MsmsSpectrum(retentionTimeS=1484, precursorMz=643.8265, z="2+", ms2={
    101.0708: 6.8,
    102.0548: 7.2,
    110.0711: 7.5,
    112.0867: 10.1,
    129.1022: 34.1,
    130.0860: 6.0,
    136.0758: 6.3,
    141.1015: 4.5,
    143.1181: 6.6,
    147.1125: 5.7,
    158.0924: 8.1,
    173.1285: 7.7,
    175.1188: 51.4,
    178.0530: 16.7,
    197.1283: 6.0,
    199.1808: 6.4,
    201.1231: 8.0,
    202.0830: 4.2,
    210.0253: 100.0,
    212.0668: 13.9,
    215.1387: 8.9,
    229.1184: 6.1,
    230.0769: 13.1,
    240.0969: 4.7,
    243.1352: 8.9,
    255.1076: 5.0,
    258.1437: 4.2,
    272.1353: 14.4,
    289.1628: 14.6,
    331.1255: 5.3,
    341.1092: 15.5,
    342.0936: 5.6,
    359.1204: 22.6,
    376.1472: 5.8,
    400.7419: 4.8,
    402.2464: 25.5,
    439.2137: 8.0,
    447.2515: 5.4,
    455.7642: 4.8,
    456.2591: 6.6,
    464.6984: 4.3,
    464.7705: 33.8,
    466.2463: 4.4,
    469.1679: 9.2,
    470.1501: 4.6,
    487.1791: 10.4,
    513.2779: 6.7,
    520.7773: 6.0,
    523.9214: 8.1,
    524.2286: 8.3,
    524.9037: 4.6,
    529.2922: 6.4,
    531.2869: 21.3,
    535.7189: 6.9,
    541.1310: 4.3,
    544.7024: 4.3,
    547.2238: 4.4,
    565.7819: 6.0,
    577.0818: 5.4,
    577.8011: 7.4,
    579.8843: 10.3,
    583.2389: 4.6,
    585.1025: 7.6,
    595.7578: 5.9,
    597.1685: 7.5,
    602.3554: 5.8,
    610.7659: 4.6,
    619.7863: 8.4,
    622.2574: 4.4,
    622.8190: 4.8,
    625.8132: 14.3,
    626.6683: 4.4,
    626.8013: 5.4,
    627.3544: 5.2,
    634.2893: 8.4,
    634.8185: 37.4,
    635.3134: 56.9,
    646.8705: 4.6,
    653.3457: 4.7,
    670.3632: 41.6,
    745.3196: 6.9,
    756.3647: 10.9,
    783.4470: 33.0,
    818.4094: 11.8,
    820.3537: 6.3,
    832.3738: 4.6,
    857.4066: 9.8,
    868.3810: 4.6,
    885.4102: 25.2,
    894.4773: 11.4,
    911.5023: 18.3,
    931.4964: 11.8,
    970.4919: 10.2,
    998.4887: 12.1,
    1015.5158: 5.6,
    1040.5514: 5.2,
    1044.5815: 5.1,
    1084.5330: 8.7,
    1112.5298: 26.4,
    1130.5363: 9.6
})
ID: (fo)-SNEQIREINR (prob. 0.45); alternatively S(fo)NEQIREINR (prob. 0.40)
Protein's organism: Mus musculus | Precursor neutral mass: 1285.638 Da
Matched peaks for the leading candidate:
m/z 175.1188: y1
m/z 289.1628: y2
m/z 402.2464: y3
m/z 531.2869: y4
m/z 400.7419: y6 2+
m/z 464.7705: y7 2+
m/z 529.2922: y8 2+
m/z 230.0769: b2
m/z 359.1204: b3
m/z 487.1791: b4
m/z 756.3647: b6
m/z 885.4102: b7
m/z 998.4887: b8
m/z 1112.5298: b9
m/z 158.0924: y1-NH3
m/z 272.1353: y2-NH3
m/z 513.2779: y4-H2O
m/z 670.3632: y5-NH3
m/z 783.4470: y6-NH3
m/z 911.5023: y7-NH3
m/z 455.7642: y7-H2O 2+
m/z 456.2591: y7-NH3 2+
m/z 1040.5514: y8-NH3
m/z 520.7773: y8-NH3 2+
m/z 577.8011: y9-NH3 2+
m/z 212.0668: b2-H2O
m/z 341.1092: b3-H2O
m/z 342.0936: b3-NH3
m/z 469.1679: b4-H2O
m/z 470.1501: b4-NH3
m/z 583.2389: b5-NH3
m/z 868.3810: b7-NH3
m/z 202.0830: a2
m/z 331.1255: a3
m/z 857.4066: a7
m/z 970.4919: a8
m/z 1084.5330: a9
m/z 634.8185: p-H2O 2+
m/z 635.3134: p-NH3 2+
m/z 215.1387: internal EI-CO
m/z 243.1352: internal EI
m/z 101.0708: immonium Q
m/z 102.0548: immonium E
m/z 112.0867: immonium R-NH3

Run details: Sample source (organism): Mus musculus. Experimental condition: material: keratinocytes; genotype: Cre-inducible TurboID-MAP3K1 transgenic. Protease used: trypsin. Recorded with HCD fragmentation (instrument: Orbitrap Eclipse).